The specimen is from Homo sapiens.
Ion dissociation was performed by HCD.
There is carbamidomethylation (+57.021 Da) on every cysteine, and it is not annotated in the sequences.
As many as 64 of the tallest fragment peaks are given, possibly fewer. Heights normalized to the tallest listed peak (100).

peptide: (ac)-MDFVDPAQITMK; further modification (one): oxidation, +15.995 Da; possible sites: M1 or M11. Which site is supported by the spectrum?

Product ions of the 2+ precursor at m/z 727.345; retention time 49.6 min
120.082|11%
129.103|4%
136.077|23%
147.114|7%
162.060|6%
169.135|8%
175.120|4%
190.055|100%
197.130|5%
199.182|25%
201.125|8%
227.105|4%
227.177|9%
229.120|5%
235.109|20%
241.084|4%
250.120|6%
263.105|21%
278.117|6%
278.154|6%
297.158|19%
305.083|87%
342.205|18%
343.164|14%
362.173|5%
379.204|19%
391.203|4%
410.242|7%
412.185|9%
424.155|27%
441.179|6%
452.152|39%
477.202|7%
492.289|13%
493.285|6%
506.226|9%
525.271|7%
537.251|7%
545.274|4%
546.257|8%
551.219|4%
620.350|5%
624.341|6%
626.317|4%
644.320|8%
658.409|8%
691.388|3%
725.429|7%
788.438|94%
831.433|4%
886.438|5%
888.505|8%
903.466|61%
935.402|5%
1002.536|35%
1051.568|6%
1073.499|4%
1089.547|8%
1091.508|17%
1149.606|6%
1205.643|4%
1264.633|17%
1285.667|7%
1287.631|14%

The modification is located at M1, i.e. (ac)-M(ox)DFVDPAQITMK. Judged by b(1)+ at 190.055, b(2)+ at 305.083 and y(7)+ at 788.438, the fit is to M1 and not to M11.

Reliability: 0.99
Fragment annotation: 120.082: imm(F); 129.103: y(1)-H2O+; 147.114: y(1)+; 162.060: a(1)+; 190.055: b(1)+; 235.109: DF-CO internal; 241.084: b(2)-CH4SO+; 263.105: DF internal; 278.154: y(2)+; 297.158: PAQ internal; 305.083: b(2)+; 362.173: y(3)-NH3+; 379.204: y(3)+; 410.242: PAQI internal; 412.185: DPAQ internal; 424.155: a(3)+; 452.152: b(3)+; 477.202: DFVD internal; 492.289: y(4)+; 551.219: b(4)+; 620.350: y(5)+; 691.388: y(6)+; 788.438: y(7)+; 886.438: y(8)-NH3+; 903.466: y(8)+; 1002.536: y(9)+; 1149.606: y(10)+; 1264.633: y(11)+